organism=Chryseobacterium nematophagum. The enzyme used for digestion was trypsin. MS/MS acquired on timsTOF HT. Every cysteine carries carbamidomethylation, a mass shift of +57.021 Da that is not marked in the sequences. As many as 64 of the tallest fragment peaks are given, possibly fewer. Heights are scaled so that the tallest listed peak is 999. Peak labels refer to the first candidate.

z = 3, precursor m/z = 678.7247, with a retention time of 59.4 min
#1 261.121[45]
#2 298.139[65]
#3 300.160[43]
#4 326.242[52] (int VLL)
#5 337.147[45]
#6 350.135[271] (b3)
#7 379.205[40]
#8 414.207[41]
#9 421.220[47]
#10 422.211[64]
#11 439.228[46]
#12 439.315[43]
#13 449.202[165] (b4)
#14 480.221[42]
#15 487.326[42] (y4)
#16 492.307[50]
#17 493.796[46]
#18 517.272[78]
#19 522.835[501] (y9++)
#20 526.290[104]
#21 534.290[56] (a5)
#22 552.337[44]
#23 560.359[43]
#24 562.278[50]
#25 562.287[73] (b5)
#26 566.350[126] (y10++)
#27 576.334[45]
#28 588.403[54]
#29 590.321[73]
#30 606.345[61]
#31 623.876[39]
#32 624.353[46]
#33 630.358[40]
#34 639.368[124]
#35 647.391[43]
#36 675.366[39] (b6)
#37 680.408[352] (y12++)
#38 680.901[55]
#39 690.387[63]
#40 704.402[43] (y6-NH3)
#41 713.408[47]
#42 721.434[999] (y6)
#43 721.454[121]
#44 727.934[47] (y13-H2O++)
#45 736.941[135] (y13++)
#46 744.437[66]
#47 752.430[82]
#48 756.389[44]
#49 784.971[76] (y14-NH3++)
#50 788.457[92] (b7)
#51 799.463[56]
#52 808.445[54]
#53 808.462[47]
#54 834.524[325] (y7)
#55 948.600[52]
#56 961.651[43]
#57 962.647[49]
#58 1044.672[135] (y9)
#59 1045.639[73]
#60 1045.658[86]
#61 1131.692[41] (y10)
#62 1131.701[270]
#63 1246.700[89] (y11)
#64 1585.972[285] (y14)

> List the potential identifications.
GYEVLLLDSPIIPHVIQK [confident, 99%]